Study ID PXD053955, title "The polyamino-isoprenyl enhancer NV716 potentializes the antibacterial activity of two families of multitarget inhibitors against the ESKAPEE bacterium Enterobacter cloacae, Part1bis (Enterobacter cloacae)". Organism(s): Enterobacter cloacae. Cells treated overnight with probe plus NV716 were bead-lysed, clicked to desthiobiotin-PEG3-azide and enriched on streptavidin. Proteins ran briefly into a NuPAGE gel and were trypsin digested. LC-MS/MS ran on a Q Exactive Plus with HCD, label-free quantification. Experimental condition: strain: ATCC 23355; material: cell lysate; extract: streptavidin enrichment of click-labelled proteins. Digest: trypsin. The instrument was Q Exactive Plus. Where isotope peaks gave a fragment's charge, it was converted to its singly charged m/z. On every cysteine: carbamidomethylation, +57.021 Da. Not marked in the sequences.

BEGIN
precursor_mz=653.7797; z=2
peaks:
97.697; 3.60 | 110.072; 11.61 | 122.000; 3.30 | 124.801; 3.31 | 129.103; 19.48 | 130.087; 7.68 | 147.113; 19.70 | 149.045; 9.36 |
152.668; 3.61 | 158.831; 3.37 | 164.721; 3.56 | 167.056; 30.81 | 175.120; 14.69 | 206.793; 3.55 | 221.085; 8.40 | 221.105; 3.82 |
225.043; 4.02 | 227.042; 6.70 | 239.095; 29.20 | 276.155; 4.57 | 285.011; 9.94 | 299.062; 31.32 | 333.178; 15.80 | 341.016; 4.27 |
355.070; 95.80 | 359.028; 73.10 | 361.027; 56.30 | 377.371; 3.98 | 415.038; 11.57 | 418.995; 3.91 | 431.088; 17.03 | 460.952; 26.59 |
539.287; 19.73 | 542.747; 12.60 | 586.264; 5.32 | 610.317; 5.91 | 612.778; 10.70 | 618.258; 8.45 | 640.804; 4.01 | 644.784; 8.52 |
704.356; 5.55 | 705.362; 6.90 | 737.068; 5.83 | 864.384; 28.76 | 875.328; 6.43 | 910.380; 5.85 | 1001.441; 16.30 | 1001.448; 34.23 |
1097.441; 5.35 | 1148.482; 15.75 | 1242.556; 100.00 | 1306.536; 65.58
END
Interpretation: ASM(+15.99)HCSANVGEK - near certain, 99%
Modified residues: oxidation on M3 | Elemental formula: C50H83N17O20S2 | Mass error: +0.5 ppm | Share of listed intensity explained: 22% | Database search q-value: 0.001 | Termini: one end was not made by the enzyme | Order taken from the database: S6-N8
What each peak is:
110.07	immonium H
129.10	y1-H2O
130.09	y1-NH3
147.11	y1
276.16	y2
333.18	y3
586.26	y11-CH4SO^2+
618.26	y11^2+
644.78	p-H2O^2+
704.36	y7
864.38	y8
875.33	b8
910.38	b9-CH4SO
1001.45	y9
1148.48	y10